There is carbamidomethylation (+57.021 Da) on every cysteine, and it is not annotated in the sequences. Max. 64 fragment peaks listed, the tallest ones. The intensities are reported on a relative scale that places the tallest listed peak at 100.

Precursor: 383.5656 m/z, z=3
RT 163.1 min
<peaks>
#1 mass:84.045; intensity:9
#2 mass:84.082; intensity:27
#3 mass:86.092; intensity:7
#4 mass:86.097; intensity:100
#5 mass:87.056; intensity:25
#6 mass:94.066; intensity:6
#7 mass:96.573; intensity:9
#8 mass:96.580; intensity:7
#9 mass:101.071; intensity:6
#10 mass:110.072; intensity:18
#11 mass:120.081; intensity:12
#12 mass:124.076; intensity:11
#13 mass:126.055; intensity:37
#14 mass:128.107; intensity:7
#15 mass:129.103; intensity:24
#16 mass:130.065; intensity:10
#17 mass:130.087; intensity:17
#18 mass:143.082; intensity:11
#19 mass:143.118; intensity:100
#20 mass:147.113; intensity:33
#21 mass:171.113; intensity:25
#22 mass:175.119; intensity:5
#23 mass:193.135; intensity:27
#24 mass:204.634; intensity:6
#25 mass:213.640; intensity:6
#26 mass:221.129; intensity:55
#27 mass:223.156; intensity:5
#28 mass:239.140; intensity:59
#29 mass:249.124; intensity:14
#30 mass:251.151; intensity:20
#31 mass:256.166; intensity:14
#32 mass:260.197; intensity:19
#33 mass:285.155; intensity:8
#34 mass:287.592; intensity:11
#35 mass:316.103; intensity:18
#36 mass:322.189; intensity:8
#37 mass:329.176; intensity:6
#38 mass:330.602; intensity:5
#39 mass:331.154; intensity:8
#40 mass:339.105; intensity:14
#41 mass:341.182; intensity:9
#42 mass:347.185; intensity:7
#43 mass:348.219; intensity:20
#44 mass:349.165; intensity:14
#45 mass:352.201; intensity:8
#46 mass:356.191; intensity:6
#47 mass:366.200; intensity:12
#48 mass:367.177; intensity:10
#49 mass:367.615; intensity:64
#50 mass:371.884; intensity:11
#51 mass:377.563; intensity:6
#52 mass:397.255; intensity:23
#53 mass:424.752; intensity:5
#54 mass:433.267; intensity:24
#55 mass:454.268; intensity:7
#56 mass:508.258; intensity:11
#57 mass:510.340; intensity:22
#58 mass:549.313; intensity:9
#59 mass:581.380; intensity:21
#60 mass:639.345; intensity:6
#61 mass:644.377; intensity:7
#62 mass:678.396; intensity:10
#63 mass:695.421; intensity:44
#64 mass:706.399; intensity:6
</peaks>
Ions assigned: 147.113 y1, 260.197 y2, 397.255 y3, 510.340 y4, 581.380 y5, 695.421 y6, 348.219 y6++, 433.267 y8++, 341.182 b3, 454.268 b4, 639.345 b6, 129.103 y1-H2O, 130.087 y1-NH3, 678.396 y6-NH3, 424.752 y8-NH3++, 143.082 a1, 256.166 a2, 377.563 p-H2O+++, 285.155 int GIN, 322.189 int ALH, 356.191 int GINA, 84.045 imm(Q-NH3), 84.082 imm(K-NH3), 86.097 imm(L/I), 87.056 imm(N), 101.071 imm(Q), 110.072 imm(H)
Rank 1: (+42.01)-QLGINALHIK (90%)
Elemental formula: C52H89N15O14
Monoisotopic mass: 1147.6713 Da
Explained intensity: 44%
Bonds covered: 8 of 9
Source protein: Small ribosomal subunit protein uS11 (rps-14, P48150)
Residues the ladder does not order: Q1-L2

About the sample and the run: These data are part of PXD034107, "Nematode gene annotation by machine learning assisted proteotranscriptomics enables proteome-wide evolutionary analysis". The biological source of the sample is Caenorhabditis elegans. Proteotranscriptomics study combining RNA sequencing with mass spectrometry proteomics and machine learning quality control to improve gene annotations across many nematode species. Protein extracts from each species were separated by SDS-PAGE and each lane was cut into eight gel slices, which were measured separately. Conditions of this sample: fraction: gel slice 7. The sample was digested using trypsin. Run on Q Exactive, fragmented with HCD.